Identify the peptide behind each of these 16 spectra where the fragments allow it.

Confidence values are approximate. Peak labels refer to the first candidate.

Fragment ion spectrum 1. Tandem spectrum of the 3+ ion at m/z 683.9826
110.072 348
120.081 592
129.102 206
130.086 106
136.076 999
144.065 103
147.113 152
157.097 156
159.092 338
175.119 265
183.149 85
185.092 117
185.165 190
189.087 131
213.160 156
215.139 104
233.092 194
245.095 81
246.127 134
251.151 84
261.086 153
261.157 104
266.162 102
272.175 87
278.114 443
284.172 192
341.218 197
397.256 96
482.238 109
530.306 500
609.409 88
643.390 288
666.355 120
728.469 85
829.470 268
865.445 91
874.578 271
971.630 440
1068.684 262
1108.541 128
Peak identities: immonium Y at 136.076 | immonium F at 120.081 | b2 at 278.114 | immonium H at 110.072 | y1-H2O at 129.102 | y2 at 284.172 | b2-NH3 at 261.086 | y1 at 147.113 | y1-NH3 at 130.086 | y2-H2O at 266.162 | y3 at 397.256 | y5 at 609.409
Proposed peptides:
  YNFPMTC(cam)TDYM(ox)LVLHK at M+1: low, 50%
  YNFPM(ox)TC(cam)TDYMLVLHK at M+1: low, 40%
The fragments leave the site open.

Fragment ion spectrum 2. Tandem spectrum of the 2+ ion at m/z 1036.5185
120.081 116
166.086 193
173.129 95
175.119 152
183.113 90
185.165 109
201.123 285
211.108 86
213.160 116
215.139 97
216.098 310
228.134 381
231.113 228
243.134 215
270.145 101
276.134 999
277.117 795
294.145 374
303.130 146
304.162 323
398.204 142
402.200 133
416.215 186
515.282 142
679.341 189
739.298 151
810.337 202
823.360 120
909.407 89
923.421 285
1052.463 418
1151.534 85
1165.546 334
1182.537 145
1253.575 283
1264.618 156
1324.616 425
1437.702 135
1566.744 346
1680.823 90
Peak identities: y2-H2O at 276.134 | y2-NH3 at 277.117 | b13 at 1324.616 | int. QV at 228.134 | y2 at 294.145 | b15 at 1566.744 | int. SQ at 216.098 | b2 at 201.123 | b12 at 1253.575 | int. IE at 243.134 | y1 at 166.086 | b4 at 416.215 | int. SSQ at 303.130 | b11 at 1182.537 | b4-H2O at 398.204 | b5 at 515.282 | b14 at 1437.702 | int. SSQV at 402.200 | int. LV at 213.160 | immonium F at 120.081 | int. LV-CO at 185.165 | b3-H2O at 270.145 | int. IE-CO at 215.139 | a2 at 173.129 | b2-H2O at 183.113
Proposed peptides:
  LSSQVTQDDAHAAIELVQF: high, 99%
Formula: C90H142N24O32 | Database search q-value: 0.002 | Organism: Spodoptera frugiperda | Specificity: one end was not made by the enzyme | Order taken from the database: L1-S2, S3-Q4, T6-H11, L16-V17

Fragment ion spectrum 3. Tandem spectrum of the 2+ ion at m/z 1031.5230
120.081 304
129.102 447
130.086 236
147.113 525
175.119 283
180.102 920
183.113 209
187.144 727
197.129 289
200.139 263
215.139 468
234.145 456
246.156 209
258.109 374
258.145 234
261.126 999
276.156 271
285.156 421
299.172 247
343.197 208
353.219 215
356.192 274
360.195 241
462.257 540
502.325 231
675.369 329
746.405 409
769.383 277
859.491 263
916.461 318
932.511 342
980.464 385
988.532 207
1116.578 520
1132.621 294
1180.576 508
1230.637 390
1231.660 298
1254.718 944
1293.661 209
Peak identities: y1 at 147.113 | y10-CH4SO at 1116.578 | y10 at 1180.576 | y1-H2O at 129.102 | y8 at 980.464 | y8-CH4SO at 916.461 | b9 at 769.383 | y2 at 276.156 | y1-NH3 at 130.086 | y2-H2O at 258.145 | y4 at 502.325 | y11 at 1293.661
Proposed peptides:
  IGVGAADGQITVTDM(ox)DLIEK: fairly high, 90%
Formula: C87H148N22O33S | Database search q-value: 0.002 | Organism: Spodoptera frugiperda | Specificity: one end was not made by the enzyme | Order taken from the database: I1-Q9, T11-V12, T13-D16

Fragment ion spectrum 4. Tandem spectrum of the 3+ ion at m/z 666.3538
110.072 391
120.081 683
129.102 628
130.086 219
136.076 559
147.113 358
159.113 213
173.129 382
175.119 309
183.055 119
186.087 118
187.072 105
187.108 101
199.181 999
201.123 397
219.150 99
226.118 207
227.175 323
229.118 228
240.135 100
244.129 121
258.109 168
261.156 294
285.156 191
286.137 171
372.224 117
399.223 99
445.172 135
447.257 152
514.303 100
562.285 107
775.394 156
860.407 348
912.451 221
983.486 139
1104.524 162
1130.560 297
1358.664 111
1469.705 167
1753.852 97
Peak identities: a2 at 199.181 | immonium F at 120.081 | y1-H2O at 129.102 | int. EV-CO at 201.123 | immonium H at 110.072 | y1 at 147.113 | b2 at 227.175 | y10 at 1130.560 | y2 at 261.156 | int. EV at 229.118 | y8 at 912.451 | y1-NH3 at 130.086 | int. SV-CO at 159.113 | int. QGV at 285.156 | int. QE at 258.109 | y13-NH3 at 1469.705 | y7 at 775.394 | y4 at 447.257 | y9 at 983.486 | y2-NH3 at 244.129 | int. QG at 186.087 | y12 at 1358.664 | y5 at 562.285 | int. SV at 187.108 | y16-NH3 at 1753.852
Proposed peptides:
  LLQGVQEVFAHNVDSVNK: high, 99%
Formula: C88H141N25O28 | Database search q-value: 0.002 | Organism: Spodoptera frugiperda | Specificity: one end was not made by the enzyme | Order taken from the database: Q3-Q6, E7-V8, N12-V13, S15-V16

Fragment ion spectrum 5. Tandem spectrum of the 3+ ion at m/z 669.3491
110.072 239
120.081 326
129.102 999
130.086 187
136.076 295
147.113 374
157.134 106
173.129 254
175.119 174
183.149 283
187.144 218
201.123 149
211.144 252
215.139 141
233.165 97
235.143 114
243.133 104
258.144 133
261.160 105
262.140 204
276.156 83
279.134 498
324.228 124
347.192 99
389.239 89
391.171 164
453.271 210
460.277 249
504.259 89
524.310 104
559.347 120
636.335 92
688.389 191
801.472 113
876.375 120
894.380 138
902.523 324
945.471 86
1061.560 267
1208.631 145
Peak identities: y1-H2O at 129.102 | y1 at 147.113 | y8 at 902.523 | immonium Y at 136.076 | y4 at 460.277 | y6 at 688.389 | y1-NH3 at 130.086 | b8 at 894.380 | y2-H2O at 258.144 | y5 at 559.347 | b8-H2O at 876.375 | a2 at 235.143 | y7 at 801.472 | y3 at 389.239 | y17-NH3++ at 945.471 | y2 at 276.156
Proposed peptides:
  VYKDEN(deam)GSPITLEVAIEK: fairly high, 90%
Formula: C89H144N20O32 | Order taken from the database: V1-S8, P9-I10

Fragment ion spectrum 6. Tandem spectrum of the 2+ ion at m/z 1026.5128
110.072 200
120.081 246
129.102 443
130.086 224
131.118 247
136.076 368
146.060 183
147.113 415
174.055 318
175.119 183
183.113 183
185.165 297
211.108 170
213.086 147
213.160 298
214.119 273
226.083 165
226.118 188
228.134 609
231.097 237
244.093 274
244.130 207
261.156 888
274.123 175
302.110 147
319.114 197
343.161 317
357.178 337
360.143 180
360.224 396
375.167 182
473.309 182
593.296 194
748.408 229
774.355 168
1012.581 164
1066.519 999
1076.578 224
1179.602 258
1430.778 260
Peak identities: y8 at 1066.519 | y1-H2O at 129.102 | y1 at 147.113 | immonium Y at 136.076 | b2 at 213.160 | a2 at 185.165 | y9 at 1179.602 | y1-NH3 at 130.086 | y4 at 593.296 | int. PYN at 375.167 | int. TEE at 360.143 | b7 at 774.355
Proposed peptides:
  VLTEESDVLPYNVDW(diox)IK: very low, 35%

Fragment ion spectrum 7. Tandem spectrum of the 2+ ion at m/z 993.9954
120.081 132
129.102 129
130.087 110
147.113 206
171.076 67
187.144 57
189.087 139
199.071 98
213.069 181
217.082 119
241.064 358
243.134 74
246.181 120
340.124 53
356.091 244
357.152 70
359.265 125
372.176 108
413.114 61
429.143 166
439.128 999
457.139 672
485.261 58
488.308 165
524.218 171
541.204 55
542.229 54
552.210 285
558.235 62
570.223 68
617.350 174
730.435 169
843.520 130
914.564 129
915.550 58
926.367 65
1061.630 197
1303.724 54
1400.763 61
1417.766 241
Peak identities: b4-H2O at 439.128 | b4 at 457.139 | b2 at 241.064 | b5-H2O at 552.210 | b3 at 356.091 | y12 at 1417.766 | y1 at 147.113 | y9 at 1061.630 | a2 at 213.069 | y5 at 617.350 | y6 at 730.435 | a4 at 429.143 | y4 at 488.308 | int. DT-CO at 189.087 | immonium F at 120.081 | y7 at 843.520 | y1-H2O at 129.102 | y3 at 359.265 | y2 at 246.181 | int. DT at 217.082 | y1-NH3 at 130.087 | int. LEE at 372.176 | int. DT-H2O at 199.071 | int. LE at 243.134 | int. NNQ at 357.152 | b5 at 570.223 | b8 at 926.367 | int. LLEE at 485.261 | y11 at 1303.724 | a5 at 542.229
Proposed peptides:
  C(pyrocam)PDTINNQFALLEELVK: medium, 75%

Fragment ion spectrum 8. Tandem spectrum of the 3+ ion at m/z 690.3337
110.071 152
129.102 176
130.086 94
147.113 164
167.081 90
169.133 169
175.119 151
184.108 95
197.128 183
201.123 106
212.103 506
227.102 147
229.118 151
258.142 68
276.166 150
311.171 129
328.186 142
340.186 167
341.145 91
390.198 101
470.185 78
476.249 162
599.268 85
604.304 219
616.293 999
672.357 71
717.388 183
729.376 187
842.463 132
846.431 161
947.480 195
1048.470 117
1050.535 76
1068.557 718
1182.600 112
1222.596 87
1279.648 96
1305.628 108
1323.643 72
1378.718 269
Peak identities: y5 at 604.304 | y8 at 947.480 | y6 at 717.388 | y4 at 476.249 | y7 at 846.431 | immonium H at 110.071 | y1 at 175.119 | y2 at 276.166
Proposed peptides:
  GNNNHTQGPSLTEIQAETR at M+2: fairly high, 85%
Formula: C83H135N29O33 | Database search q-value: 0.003 | Organism: Spodoptera frugiperda | Order taken from the database: G1-L11, A16-E17

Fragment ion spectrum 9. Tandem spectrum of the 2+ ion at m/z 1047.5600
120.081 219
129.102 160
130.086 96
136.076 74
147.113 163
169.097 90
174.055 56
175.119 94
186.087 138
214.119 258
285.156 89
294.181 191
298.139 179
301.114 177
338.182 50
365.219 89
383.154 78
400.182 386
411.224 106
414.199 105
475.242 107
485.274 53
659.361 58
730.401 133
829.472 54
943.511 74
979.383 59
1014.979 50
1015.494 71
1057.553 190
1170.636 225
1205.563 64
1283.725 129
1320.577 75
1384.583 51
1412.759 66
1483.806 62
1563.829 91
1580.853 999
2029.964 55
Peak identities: y14 at 1580.853 | b4 at 400.182 | b2 at 214.119 | y10 at 1170.636 | y9 at 1057.553 | int. PAE at 298.139 | int. NAD at 301.114 | int. NA at 186.087 | y6 at 730.401 | y11 at 1283.725 | y3 at 475.242 | int. IPAE at 411.224 | int. NADI at 414.199 | y1 at 175.119 | y14-NH3 at 1563.829 | int. PA at 169.097 | b3 at 285.156 | b4-NH3 at 383.154 | immonium Y at 136.076 | y8 at 943.511 | y12 at 1412.759 | y13 at 1483.806 | y5 at 659.361 | y7 at 829.472 | y2 at 338.182
Proposed peptides:
  VNADIPAEILNNVAALHYR at M+1: high, 99%
Formula: C93H149N27O28 | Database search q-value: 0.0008 | Order taken from the database: V1-N2, A15-L16

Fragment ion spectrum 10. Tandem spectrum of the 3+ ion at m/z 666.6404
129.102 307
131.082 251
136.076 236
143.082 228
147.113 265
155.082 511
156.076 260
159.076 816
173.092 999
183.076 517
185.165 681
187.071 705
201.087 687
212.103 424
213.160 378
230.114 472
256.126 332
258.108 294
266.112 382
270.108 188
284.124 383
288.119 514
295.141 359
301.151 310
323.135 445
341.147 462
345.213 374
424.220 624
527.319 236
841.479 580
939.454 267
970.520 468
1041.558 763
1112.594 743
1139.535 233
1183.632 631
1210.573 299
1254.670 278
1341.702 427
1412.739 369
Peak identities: a2 at 173.092 | int. TG at 159.076 | y10-H3PO4 at 1041.558 | y11-H3PO4 at 1112.594 | int. GE at 187.071 | b2 at 201.087 | y12-H3PO4 at 1183.632 | y8-H3PO4 at 841.479 | b2-H2O at 183.076 | int. TGE at 288.119 | int. ATG at 230.114 | y9-H3PO4 at 970.520 | b4-H2O at 341.147 | y14-H3PO4 at 1341.702 | int. ATG-H2O at 212.103 | b3-H2O at 284.124 | y3 at 345.213 | y15-H3PO4 at 1412.739 | int. ASAA at 301.151 | y1-H2O at 129.102 | y11 at 1210.573 | int. GEA at 258.108 | y13-H3PO4 at 1254.670 | y8 at 939.454 | y1 at 147.113 | int. TG-CO at 131.082 | y5-H3PO4 at 527.319 | y10 at 1139.535 | int. AA at 143.082 | int. TGE-H2O at 270.108
Proposed peptides:
  EATGEASAAAAEGEKLS(ph)PTK: fairly high, 95%
Formula: C79H133N22O36P | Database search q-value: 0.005 | Organism: Spodoptera frugiperda | Order taken from the database: E1-A2, T3-A9, A11-E12, G13-S17, P18-T19

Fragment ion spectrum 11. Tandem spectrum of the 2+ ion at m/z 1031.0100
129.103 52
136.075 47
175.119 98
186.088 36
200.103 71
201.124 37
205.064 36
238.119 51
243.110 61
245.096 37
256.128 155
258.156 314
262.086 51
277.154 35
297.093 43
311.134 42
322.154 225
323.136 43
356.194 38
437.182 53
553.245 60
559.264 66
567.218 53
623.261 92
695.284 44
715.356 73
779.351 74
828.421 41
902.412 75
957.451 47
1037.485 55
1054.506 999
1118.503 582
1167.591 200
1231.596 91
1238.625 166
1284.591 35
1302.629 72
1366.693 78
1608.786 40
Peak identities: y9-CH4SO at 1054.506 | y9 at 1118.503 | y2-CH4SO at 258.156 | y2 at 322.154 | y10-CH4SO at 1167.591 | y11-CH4SO at 1238.625 | b3-H2O at 256.128 | y1 at 175.119 | y4 at 623.261 | y10 at 1231.596 | y12-CH4SO at 1366.693 | y6 at 779.351 | y6-CH4SO at 715.356 | y11 at 1302.629 | y4-CH4SO at 559.264 | int. GGQ at 243.110 | y3 at 437.182 | y8-CH4SO at 957.451 | b9 at 828.421 | y15-CH4SO at 1608.786 | int. LGGQ at 356.194
Proposed peptides:
  VSSLGGQQALPNQGVWDM(ox)R at M+2: fairly high, 90%
Formula: C87H139N27O29S | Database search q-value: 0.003 | Order taken from the database: V1-Q8, P11-Q13, G14-V15

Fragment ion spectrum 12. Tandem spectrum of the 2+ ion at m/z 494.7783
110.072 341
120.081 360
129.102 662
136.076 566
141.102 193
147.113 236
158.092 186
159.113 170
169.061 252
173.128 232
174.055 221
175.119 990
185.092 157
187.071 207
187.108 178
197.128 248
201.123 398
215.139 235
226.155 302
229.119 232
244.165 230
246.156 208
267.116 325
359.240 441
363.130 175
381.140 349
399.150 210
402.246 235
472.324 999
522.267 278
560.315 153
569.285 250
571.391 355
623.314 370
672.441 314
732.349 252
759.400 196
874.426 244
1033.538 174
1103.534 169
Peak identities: y4 at 472.324 | y1 at 175.119 | y3 at 359.240 | y5 at 571.391 | y6 at 672.441 | b2-H2O at 169.061 | b4-H2O at 399.150 | y2 at 246.156 | b2 at 187.071 | y1-NH3 at 158.092
Proposed peptides:
  EGETVILAR at M+1: high, 99%
Formula: C42H74N12O15 | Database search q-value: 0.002 | Order taken from the database: E1-G2

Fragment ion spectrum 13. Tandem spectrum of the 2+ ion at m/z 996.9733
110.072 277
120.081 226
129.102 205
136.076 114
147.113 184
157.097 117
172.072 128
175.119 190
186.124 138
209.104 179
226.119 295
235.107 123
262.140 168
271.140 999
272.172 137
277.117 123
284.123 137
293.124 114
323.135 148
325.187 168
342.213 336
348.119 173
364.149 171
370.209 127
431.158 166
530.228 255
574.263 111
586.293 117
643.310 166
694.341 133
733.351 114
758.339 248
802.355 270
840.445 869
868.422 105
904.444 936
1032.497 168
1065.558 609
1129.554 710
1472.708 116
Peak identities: b3 at 271.140 | y8 at 904.444 | y8-CH4SO at 840.445 | y10 at 1129.554 | y10-CH4SO at 1065.558 | a4 at 342.213 | int. PQ at 226.119 | int. PGEM(ox)V at 530.228 | immonium F at 120.081 | a2 at 129.102 | y1 at 147.113 | int. SFE at 364.149 | y2 at 262.140 | y9 at 1032.497 | int. PGEM(ox)VI at 643.310 | int. PGEM(ox) at 431.158 | int. PGE at 284.123 | int. GN at 172.072 | b4 at 370.209 | int. SF at 235.107 | int. FE at 277.117 | b6-H2O at 586.293 | b2 at 157.097 | y13-CH4SO at 1472.708 | b7 at 733.351
Proposed peptides:
  VGNVSFEMPQPGEM(ox)VIDK: medium, 75%
  VGNVSFEMPQP(ox)GEMVIDK: very low, 25%
The fragments leave the site open.

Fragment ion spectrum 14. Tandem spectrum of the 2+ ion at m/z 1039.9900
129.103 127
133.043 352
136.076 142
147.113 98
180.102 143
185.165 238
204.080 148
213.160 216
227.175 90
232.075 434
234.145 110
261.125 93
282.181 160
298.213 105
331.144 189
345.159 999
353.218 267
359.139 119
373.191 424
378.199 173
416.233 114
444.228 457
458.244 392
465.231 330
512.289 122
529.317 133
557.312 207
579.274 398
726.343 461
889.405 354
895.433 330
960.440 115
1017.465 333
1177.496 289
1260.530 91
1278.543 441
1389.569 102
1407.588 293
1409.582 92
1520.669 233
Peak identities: int. C(cam)AL at 345.159 | y7 at 726.343 | b4 at 444.228 | y12 at 1278.543 | int. C(cam)A at 232.075 | b3 at 373.191 | y6 at 579.274 | int. C(cam)ALL at 458.244 | y8 at 889.405 | immonium C(cam) at 133.043 | y10 at 1017.465 | y5 at 465.231 | y13 at 1407.588 | y11 at 1177.496 | a2 at 185.165 | y14 at 1520.669 | b2 at 213.160 | b5 at 557.312 | int. VC(cam)A at 331.144 | y4 at 378.199 | int. C(cam)A-CO at 204.080 | immonium Y at 136.076 | a5 at 529.317 | y1-H2O at 129.103 | y9 at 960.440 | a4 at 416.233 | y2 at 234.145 | int. ALL at 298.213 | y13-H2O at 1389.569 | y1 at 147.113 | y12-H2O at 1260.530 | int. LL at 227.175
Proposed peptides:
  LVC(cam)ALLETC(cam)GAYFNSGSSK at M+2: high, 99%
Formula: C89H141N23O30S2 | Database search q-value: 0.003 | Order taken from the database: L1-V2, G16-S17

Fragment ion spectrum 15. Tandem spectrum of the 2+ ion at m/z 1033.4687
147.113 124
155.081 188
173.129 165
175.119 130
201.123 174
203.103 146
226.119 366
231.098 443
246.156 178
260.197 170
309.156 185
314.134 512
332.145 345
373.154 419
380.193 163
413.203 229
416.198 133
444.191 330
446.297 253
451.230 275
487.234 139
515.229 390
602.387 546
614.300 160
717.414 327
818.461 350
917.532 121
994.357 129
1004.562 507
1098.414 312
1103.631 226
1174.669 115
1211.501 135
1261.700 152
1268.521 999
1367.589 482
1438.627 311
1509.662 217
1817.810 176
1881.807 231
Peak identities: y10 at 1268.521 | y11 at 1367.589 | int. PGAM(ox) at 373.154 | int. PGAM(ox)AA at 515.229 | int. APG at 226.119 | int. PGAM(ox)A at 444.191 | y8 at 1098.414 | y12 at 1438.627 | y17 at 1881.807 | y13 at 1509.662 | y2 at 246.156 | y17-CH4SO at 1817.810 | y9 at 1211.501 | y1 at 175.119 | y7-NH3 at 994.357
Proposed peptides:
  LAPGAM(ox)AAVGLSW(diox)EEC(cam)EAR: medium, 70%
  LAP(ox)GAMAAVGLSW(diox)EEC(cam)EAR: very low, 10%
The fragments leave the site open.

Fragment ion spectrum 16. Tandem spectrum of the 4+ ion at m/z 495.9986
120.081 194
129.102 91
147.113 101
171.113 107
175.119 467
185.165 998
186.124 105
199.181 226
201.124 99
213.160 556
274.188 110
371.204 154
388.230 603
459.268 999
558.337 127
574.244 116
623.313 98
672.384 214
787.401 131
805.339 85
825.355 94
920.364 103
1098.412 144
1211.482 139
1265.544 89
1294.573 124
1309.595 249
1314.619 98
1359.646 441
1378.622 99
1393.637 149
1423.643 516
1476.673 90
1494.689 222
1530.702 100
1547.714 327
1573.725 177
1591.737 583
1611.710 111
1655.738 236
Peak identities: y4 at 459.268 | a2 at 185.165 | y3 at 388.230 | y15-CH4SO at 1591.737 | b2 at 213.160 | b13 at 1423.643 | y1 at 175.119 | b13-CH4SO at 1359.646 | b12 at 1309.595 | y15 at 1655.738 | y14-CH4SO at 1494.689 | y6 at 672.384 | y3-NH3 at 371.204 | y13-CH4SO at 1393.637 | y7 at 787.401 | y5 at 558.337 | y12-CH4SO at 1294.573 | y2 at 274.188 | int. VA at 171.113 | int. TV at 201.124
Proposed peptides:
  VLLPTVLSM(ox)ADDNVANVR plus a calcium ion in place of two protons (+37.947 Da), site not determined: fairly high, 85%

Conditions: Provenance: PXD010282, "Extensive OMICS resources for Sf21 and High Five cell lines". Species listed for the study: Spodoptera frugiperda and Trichoplusia ni. The proteins had been digested by trypsin. Fragments with a clear isotope pattern were recalculated as singly charged ions.